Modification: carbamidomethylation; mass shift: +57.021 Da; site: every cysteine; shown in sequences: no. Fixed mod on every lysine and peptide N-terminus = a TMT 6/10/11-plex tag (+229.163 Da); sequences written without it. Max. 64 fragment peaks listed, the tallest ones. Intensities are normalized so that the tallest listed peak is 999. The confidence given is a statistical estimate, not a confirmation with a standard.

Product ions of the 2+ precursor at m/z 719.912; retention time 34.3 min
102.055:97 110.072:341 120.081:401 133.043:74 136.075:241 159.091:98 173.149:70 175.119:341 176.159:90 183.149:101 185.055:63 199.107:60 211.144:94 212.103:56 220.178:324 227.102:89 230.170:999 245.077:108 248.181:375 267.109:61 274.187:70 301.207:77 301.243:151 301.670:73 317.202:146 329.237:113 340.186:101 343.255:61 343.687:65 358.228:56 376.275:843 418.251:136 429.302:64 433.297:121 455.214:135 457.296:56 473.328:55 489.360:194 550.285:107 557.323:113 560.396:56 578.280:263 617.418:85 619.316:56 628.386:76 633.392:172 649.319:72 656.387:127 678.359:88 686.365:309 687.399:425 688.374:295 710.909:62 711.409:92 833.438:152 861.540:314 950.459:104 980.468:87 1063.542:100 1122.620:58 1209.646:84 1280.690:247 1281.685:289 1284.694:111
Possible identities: {"STCPFGAIK": "very high, 99%"}
Elemental formula: C59[13C]8H109N13[15N]2O17S
Theoretical neutral mass: 1437.8056 Da
Share of listed intensity explained: 38%
Cleavages seen: 7 of 8
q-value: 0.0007
Organism: Oceanidesulfovibrio marinus
Peptide ends: one end was not made by the enzyme
Peaks accounted for: 120.081 is Imm-F, 133.043 is Imm-C(cam), 230.170 is whole tag, 317.202 is b1, 376.275 is y1, 418.251 is b2, 489.360 is y2, 550.285 is a3, 560.396 is y3, 578.280 is b3, 617.418 is y4, 710.909 is parent-H2O++, 711.409 is parent-H2O++ 13C, 861.540 is y6, 950.459 is b7, 1063.542 is b8, 1122.620 is y8

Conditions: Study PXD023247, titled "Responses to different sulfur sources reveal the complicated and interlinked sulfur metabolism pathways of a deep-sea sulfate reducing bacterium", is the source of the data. The sample originates from Oceanidesulfovibrio marinus. Recorded for this sample: run type: fraction series; strain: CS1; material: cells. The peptides result from digestion with trypsin. The fragmentation method was HCD, and the measurements were made on Q Exactive Plus.